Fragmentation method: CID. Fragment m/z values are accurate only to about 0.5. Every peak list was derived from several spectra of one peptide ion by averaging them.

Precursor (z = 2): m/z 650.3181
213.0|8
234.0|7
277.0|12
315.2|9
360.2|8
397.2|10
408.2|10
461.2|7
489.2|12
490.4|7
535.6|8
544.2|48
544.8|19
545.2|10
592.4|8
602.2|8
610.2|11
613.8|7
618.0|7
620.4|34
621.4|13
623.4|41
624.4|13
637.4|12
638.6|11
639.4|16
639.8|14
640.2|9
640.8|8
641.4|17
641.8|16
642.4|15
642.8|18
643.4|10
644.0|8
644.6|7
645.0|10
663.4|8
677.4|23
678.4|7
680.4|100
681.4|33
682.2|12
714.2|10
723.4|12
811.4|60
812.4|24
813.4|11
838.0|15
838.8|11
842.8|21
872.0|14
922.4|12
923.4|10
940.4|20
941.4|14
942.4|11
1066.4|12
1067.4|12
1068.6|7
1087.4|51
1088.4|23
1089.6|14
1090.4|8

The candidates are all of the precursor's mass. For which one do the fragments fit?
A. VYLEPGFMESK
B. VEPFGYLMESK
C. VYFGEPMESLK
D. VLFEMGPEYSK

Answer: D, VLFEMGPEYSK. Looking at matched b and y ions, we get 4 for A, 2 for B, 0 for C and 14 for D.

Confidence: near certain, 99%
Peak labels:
y3 397.2
y5 623.4
y6 680.4
y7 811.4
y8 940.4
y9 1087.4
y9(2+) 544.2
b3 360.2
b4 489.2
b5 620.4
b6 677.4
y6-17 663.4
a4 461.2
a5 592.4
precursor-18(2+) 641.4
b5+i 621.4
y5+i 624.4
b6+i 678.4
y6+i 681.4
y7+i 812.4
y8+i 941.4
y9+i 1088.4